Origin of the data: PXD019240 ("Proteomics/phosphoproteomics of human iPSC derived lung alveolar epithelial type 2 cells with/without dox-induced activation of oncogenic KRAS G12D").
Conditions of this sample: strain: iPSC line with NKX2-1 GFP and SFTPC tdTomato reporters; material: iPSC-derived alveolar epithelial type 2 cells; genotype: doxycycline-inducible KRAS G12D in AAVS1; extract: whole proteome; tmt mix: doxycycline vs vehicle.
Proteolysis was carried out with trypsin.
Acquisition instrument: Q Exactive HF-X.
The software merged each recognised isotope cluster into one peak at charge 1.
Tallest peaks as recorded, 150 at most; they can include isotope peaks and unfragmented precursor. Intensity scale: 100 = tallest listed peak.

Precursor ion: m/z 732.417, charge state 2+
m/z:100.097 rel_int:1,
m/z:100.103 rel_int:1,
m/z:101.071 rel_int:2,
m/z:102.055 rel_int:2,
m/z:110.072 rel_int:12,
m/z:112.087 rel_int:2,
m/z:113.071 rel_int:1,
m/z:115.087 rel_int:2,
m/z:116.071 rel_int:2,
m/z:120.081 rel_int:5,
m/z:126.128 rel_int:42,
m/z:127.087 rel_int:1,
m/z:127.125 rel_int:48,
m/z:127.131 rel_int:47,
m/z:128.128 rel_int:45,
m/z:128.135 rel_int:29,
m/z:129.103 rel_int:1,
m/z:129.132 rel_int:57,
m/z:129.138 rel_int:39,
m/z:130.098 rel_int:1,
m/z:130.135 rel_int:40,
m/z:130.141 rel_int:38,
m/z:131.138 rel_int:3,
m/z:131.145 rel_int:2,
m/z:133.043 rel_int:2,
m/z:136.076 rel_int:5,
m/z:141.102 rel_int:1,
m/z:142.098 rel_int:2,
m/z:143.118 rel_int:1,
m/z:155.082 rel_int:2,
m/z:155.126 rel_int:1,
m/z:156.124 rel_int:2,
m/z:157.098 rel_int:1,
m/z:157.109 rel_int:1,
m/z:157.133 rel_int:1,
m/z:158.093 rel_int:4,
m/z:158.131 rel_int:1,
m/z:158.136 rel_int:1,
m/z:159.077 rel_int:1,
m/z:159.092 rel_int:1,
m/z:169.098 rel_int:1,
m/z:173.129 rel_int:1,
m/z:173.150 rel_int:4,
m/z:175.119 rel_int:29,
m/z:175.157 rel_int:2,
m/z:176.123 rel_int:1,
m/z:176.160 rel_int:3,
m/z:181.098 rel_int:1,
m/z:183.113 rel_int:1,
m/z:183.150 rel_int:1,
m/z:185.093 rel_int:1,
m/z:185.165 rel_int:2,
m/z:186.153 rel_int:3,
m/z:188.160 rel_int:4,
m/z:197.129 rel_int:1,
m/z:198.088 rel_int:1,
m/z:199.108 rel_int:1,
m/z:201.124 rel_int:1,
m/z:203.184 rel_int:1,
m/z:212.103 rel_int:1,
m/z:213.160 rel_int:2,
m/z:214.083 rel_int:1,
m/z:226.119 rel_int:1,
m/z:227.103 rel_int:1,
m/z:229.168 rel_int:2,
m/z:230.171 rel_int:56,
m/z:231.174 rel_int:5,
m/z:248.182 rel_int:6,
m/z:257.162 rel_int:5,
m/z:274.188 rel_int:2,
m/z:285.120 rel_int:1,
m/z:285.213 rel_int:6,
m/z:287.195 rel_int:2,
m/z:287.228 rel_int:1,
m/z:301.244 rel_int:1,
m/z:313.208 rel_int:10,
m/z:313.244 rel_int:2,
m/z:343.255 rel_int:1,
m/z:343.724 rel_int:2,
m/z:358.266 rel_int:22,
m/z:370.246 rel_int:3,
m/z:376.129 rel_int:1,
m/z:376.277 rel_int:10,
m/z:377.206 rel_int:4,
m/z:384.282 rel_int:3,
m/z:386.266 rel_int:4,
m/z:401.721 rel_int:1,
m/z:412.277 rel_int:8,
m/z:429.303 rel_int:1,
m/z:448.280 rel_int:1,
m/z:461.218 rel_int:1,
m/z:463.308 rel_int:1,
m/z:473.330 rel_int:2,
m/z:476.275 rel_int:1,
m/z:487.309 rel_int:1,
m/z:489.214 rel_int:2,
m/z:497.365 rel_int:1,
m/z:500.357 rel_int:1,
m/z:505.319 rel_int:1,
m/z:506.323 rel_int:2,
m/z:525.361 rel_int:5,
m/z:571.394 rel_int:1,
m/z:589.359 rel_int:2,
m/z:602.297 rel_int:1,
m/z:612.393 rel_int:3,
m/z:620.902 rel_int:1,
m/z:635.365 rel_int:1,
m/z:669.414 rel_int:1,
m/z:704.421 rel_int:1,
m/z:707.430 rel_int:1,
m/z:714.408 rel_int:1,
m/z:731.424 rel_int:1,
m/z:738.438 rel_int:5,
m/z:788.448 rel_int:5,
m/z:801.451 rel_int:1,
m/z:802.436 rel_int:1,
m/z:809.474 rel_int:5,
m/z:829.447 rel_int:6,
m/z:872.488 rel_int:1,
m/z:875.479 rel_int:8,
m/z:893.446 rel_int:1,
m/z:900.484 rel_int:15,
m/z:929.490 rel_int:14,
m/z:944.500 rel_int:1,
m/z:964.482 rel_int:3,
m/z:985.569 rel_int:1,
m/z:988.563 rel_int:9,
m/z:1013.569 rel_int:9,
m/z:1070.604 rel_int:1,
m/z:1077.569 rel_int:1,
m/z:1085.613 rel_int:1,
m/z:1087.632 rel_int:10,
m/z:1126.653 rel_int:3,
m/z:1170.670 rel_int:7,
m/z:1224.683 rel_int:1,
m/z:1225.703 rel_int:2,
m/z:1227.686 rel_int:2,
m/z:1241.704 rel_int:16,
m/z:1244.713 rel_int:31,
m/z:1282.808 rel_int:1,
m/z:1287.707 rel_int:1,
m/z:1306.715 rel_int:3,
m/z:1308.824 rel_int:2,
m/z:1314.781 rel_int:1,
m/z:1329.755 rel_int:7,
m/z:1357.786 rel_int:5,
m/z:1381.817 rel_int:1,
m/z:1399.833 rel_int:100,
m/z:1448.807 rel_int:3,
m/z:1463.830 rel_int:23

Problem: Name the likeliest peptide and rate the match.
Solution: [TMT6plex]-M[Oxidation]VLSGC[Carbamidomethyl]AIIVR (near certain, 99%)

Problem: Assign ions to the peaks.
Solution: R-17 immonium at 112.09 | reporter at 126.13 | reporter at 127.13 | reporter at 127.13 | reporter at 128.13 | reporter at 128.14 | reporter at 129.13 | reporter at 129.14 | reporter at 130.14 | reporter at 130.14 | reporter at 131.14 | reporter at 131.15 | C(cam) immonium at 133.04 | y1-18 at 157.11 | y1-17 at 158.09 | y1 at 175.12 | y1 isotope at 176.12 | tag ion at 230.17 | tag ion isotope at 231.17 | y2-17 at 257.16 | y2 at 274.19 | y3-17 at 370.25 | b1 at 377.21 | b2-64 at 412.28 | a2 at 448.28 | b2 at 476.28 | y4 at 500.36 | b3-64 at 525.36 | y5 at 571.39 | b3 at 589.36 | b4-64 at 612.39 | b5-64 at 669.41 | y7 at 788.45 | b6-64 at 829.45 | y8 at 875.48 | b6 at 893.45 | b7-64 at 900.48 | b7 at 964.48 | y9 at 988.56 | b8-64 at 1013.57 | y10-17 at 1070.60 | b8 at 1077.57 | y10 at 1087.63 | b9-64 at 1126.65 | precursor at 1463.83

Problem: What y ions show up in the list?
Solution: y1, y2, y4, y5, y7, y8, y9 and y10.

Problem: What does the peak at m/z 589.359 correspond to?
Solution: The ion at m/z 589.359 is b3, corresponding to the first 3 residues (MVL), charge 1+.

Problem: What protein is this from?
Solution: Staphylococcal nuclease domain-containing protein 1 (SND1, Q7KZF4), residues 26 to 36.